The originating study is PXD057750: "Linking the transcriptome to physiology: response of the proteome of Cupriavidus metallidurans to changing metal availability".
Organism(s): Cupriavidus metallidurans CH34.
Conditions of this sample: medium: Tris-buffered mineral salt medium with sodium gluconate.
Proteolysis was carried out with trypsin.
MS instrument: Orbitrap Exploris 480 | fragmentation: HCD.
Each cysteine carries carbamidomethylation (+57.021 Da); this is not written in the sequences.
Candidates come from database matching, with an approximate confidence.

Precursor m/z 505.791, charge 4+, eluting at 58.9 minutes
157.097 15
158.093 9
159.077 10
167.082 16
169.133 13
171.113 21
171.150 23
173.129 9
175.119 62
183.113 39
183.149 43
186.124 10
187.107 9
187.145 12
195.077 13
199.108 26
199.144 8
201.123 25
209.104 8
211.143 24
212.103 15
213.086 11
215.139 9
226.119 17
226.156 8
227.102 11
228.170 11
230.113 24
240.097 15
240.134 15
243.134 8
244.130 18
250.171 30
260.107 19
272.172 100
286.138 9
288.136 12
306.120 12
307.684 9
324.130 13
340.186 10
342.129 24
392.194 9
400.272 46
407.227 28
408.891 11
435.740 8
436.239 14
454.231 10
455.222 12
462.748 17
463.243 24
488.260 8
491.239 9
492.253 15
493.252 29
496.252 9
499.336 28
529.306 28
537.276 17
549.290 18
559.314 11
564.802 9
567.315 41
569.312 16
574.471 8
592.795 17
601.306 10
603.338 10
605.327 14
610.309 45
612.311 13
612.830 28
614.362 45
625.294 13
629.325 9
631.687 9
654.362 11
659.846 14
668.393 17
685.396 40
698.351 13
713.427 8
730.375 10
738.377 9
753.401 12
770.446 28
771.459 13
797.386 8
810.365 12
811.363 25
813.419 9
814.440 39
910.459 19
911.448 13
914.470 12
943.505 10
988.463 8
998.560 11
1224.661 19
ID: KPLETVKPEDLGVDVKPR
Conf.: confident, 99%
Could also be: none
Modifications: none
Formula: C90H154N24O28
Backbone bonds with an ion: 12 of 17
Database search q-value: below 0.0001
Source protein: Electron transfer flavoprotein subunit beta (etfB, Q1LQF3)
Observed mass: 2019.135 Da
Fragment assignments: y1-17 at 158.093, y1 at 175.119, b2 at 226.156, y4^2+ at 250.171, y2 at 272.172, internal DLG at 286.138, y5^2+ at 307.684, internal PLE at 340.186, internal PED at 342.129, y3 at 400.272, y11^3+ at 408.891, y4 at 499.336, b10^2+ at 569.312, y11^2+ at 612.830, y5 at 614.362, b12^2+ at 654.362, b6 at 668.393, y6 at 713.427, y7 at 770.446, y9 at 998.560, y11 at 1224.661